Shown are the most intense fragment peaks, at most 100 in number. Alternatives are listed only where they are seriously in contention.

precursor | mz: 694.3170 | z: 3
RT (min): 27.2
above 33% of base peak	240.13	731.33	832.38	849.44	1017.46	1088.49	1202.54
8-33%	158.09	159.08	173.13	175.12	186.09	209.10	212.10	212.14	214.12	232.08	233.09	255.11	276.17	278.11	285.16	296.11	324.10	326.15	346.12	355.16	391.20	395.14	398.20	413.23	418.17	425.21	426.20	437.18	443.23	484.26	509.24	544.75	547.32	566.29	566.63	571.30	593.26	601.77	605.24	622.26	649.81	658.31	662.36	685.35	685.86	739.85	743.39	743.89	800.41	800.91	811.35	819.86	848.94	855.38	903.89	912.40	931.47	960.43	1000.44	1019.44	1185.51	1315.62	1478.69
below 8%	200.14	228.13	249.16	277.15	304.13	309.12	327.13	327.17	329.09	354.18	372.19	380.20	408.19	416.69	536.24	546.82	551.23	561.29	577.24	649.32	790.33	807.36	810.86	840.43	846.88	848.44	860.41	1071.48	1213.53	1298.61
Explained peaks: 175.12 y1 +R | 276.17 y2 +T | 413.23 y3 +H | 484.26 y4 +A | 571.30 y5 +S | 731.33 y6 +C(cam) | 832.38 y7 +T | 416.69 y7^2 | 960.43 y8 +Q | 1017.46 y9 +G | 1088.49 y10 +A | 544.75 y10^2 | 1202.54 y11 +N | 601.77 y11^2 | 1315.62 y12 +L | 658.31 y12^2 | 1478.69 y13 +Y | 739.85 y13^2 | 819.86 y14^2 +C(cam) | 855.38 y15^2 +A | 912.40 y16^2 +N | 159.08 b2 +GT | 372.19 b4 +VN | 443.23 b5 +A | 158.09 y1-NH3 | 1000.44 y9-NH3 | 1185.51 y11-NH3 | 593.26 y11-NH3^2 | 649.81 y12-NH3^2 | 810.86 y14-H2O^2 | 811.35 y14-NH3^2 | 903.89 y16-NH3^2 | 240.13 b3-H2O | 354.18 b4-H2O | 355.16 b4-NH3 | 425.21 b5-H2O | 426.20 b5-NH3 | 186.09 internal NA | 200.14 internal LN-CO | 209.10 internal AH | 214.12 internal VN | 228.13 internal LN | 232.08 internal AC(cam) | 249.16 internal YL-CO | 277.15 internal YL | 285.16 internal VNA | 296.11 internal C(cam)Y-CO | 324.10 internal C(cam)Y | 346.12 internal NAC(cam) | 391.20 internal YLN | 395.14 internal AC(cam)Y | 437.18 internal C(cam)YL | 551.23 internal C(cam)YLN
Leading candidate: GTVNAC(cam)YLNAGQTC(cam)SAHTR
Match probability: 99%
Other contenders: none in contention
Chemical formula: C83H133N29O30S2 | Theoretical neutral mass: 2079.9215 Da | Mass error: +3.7 ppm | Explained intensity: 71% | Cleavages seen: 17 of 18 | Precursor neutral mass: 2079.929 Da

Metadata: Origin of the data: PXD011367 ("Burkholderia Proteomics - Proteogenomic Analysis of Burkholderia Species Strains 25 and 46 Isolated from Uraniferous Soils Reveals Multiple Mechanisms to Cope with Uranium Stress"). The sample was prepared from Burkholderia sp. H5.7(2011). Conditions of this sample: strain: SRS-46; genome: SAMN08567954; material: cells; treatment: untreated (no uranium); dose: 0 µM uranium; time: 1 day; medium: 4 M medium with 0.04% yeast extract. Proteins were cut into peptides with trypsin. Source instrument: Q Exactive.